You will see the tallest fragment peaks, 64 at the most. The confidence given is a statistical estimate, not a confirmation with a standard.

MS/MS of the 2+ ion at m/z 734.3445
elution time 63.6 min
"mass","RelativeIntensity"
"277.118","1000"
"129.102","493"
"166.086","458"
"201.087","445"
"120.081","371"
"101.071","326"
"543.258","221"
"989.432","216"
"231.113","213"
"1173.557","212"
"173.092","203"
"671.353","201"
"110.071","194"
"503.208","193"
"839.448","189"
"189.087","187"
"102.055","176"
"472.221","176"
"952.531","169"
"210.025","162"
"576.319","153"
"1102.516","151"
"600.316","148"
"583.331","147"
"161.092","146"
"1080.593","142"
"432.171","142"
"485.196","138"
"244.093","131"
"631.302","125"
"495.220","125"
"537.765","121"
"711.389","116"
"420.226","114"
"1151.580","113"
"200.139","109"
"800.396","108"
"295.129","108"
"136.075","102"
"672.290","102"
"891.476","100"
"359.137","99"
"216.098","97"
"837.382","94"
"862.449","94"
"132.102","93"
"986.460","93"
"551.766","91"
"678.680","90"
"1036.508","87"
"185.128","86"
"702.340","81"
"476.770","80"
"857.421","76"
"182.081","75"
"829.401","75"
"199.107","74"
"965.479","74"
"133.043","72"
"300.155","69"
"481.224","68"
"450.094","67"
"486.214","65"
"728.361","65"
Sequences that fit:
1. TSQDAKPTC[+57.0215]LAEF (prob. 99%)
Elemental formula: C62H98N16O23S; Matched intensity: 61%; Bond coverage: 10 of 12; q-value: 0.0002
Peak labels: 166.09 = y1; 295.13 = y2; 837.38 = y7; 965.48 = y8; 1036.51 = y9; 189.09 = b2; 432.17 = b4; 503.21 = b5; 631.30 = b6; 728.36 = b7; 829.40 = b8; 989.43 = b9; 495.22 = b9++; 1102.52 = b10; 551.77 = b10++; 1173.56 = b11; 277.12 = y2-H2O; 485.20 = b5-H2O; 486.21 = b9-H2O++; 161.09 = a2; 173.09 = internal-AE-CO; 185.13 = internal-LA; 199.11 = internal-PT; 200.14 = internal-AK; 201.09 = internal-AE; 216.10 = internal-SQ; 244.09 = internal-QD; 359.14 = internal-PTC[+57.0215]; 472.22 = internal-PTC[+57.0215]L; 543.26 = internal-PTC[+57.0215]LA; 101.07 = Imm-Q; 102.06 = Imm-E; 120.08 = Imm-F; 133.04 = Imm-C(cam)

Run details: Source organism: Homo sapiens. Recorded for this sample: material: prefrontal cortex, sarkosyl-insoluble filament extract; clinical group: FTLD-TDP type C; extract: sarkosyl-insoluble, chymotrypsin digest; fraction: 1. Proteins were proteolysed with chymotrypsin. Instrument: Q Exactive Plus; fragmentation: HCD.